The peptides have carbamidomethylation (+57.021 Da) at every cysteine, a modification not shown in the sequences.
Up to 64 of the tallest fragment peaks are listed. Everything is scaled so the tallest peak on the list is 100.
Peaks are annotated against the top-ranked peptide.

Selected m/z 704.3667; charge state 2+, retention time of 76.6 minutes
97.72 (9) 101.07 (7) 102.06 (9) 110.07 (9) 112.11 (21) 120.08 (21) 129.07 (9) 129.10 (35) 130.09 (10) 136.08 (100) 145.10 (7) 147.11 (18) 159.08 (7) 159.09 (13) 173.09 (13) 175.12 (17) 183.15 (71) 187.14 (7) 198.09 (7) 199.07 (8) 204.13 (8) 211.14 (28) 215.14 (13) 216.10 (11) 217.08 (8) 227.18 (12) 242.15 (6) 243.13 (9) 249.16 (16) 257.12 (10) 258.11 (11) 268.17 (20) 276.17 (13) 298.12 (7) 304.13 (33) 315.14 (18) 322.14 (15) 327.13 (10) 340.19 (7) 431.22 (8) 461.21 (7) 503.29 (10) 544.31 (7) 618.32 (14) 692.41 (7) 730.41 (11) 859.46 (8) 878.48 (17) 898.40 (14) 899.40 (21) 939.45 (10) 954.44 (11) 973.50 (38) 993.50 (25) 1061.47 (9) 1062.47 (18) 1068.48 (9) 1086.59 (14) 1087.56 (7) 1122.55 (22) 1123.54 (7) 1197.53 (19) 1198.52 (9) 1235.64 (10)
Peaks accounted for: 102.06 immonium E, 120.08 immonium F, 145.10 a2, 173.09 b2, 175.12 y1, 268.17 b3-H2O, 431.22 y7-NH3 2+, 618.32 y10 2+, 692.41 y5, 878.48 y7, 993.50 y8, 1122.55 y9, 1235.64 y10
Proposed peptides:
1) ATLEDGEEFLKR | 99%
Mods: none; Calculated mass: 1406.7042 Da; Precursor error: +10.4 ppm; Protein match: Uncharacterized protein (NEMVEDRAFT_v1g242530, A7S372); Position in protein: 178-189; Stretches of unproven order: A1-T2, G6-E7, E8-K11

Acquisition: Taxonomy: Nematostella vectensis. Recorded for this sample: material: whole polyps (3 females pooled); strain: North Carolina population; treatment: control (20 °C, normal conditions). For digestion, trypsin was used. MS instrument: Q Exactive | fragmentation: HCD.